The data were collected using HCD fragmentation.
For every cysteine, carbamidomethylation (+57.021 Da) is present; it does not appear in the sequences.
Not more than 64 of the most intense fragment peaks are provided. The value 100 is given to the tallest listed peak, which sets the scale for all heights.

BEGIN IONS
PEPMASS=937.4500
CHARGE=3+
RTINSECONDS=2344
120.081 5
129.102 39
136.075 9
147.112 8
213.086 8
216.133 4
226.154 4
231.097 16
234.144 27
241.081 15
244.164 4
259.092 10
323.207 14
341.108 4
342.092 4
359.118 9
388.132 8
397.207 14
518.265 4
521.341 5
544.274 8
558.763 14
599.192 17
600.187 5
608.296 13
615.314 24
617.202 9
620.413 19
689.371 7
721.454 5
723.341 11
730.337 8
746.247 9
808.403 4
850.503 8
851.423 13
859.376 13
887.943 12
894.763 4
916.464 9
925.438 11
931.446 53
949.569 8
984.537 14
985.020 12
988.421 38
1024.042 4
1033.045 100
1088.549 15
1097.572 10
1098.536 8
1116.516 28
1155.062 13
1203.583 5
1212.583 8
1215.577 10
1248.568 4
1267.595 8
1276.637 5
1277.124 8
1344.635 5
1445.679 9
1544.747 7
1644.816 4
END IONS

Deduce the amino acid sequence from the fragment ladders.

Precursor record: m/z 937.4500 | charge 3+ | neutral mass 2809.328 Da.

y ladder as read from the C-terminus, with water plus a proton (19.018) as the base:
y1 147.112: +128.094 = K
y2 234.144: +87.032 = S
y3 397.207: +163.063 = Y
y4 544.274: +147.067 = F
y5 615.314: +71.040 = A
y6 730.337: +115.023 = D
y7 859.376: +129.039 = E
y8 988.421: +129.045 = E
y9 1116.516: +128.095 = K
y10 1215.577: +99.061 = V
y11 1344.635: +129.058 = E
y12 1445.679: +101.044 = T
y13 1544.747: +99.068 = V
Step from the final y ion to the whole peptide (MH+): 1265.59 = a stretch of undetermined residues

We read the b series from the N-terminus, starting from a proton (1.007):
b2 259.092: +258.085 = a mass that would fit E + E
b3 388.132: +129.040 = E
b5 617.202: +229.070 = perhaps D + N (order unknown)
b6 746.247: +129.045 = E

From b 746.247, y 1544.747 and the neutral mass: 520.35 = a stretch of undetermined residues

Together the steps give {258.085}E{229.070}E{520.35}VTEVKEEDAFYSK, with each open stretch written as its mass.

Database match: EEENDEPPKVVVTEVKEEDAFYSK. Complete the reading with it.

The gap of 258.085 is EE, calculated 258.085.
The gap of 229.070 is ND, calculated 229.070.
The gap of 520.35 is PPKVV, calculated 520.337.
Whole peptide: calculated 2809.318 Da, measured 2809.328.

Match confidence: 99%
Identified fragments: 120.08 (imm F), 129.10 (y1-H2O), 136.08 (imm Y), 147.11 (y1), 216.13 (y2-H2O), 226.15 (internal PK), 231.10 (a2), 234.14 (y2), 241.08 (b2-H2O), 259.09 (b2), 323.21 (internal PPK), 341.11 (internal END-H2O), 359.12 (internal END), 388.13 (b3), 397.21 (y3), 521.34 (internal PPKVV), 544.27 (y4), 558.76 (y9++), 599.19 (b5-H2O), 608.30 (y10++), 615.31 (y5), 617.20 (b5), 620.41 (internal PPKVVV), 723.34 (y12++), 730.34 (y6), 746.25 (b6), 808.40 (y21+++), 859.38 (y7), 931.45 (p-H2O+++), 988.42 (y8), 1024.04 (y18-H2O++), 1033.05 (y18++), 1088.55 (y19-H2O++), 1097.57 (y19++), 1116.52 (y9), 1155.06 (y20++), 1203.58 (y21-NH3++), 1215.58 (y10), 1248.57 (b11-H2O), 1276.64 (y22++), 1344.64 (y11), 1445.68 (y12), 1544.75 (y13)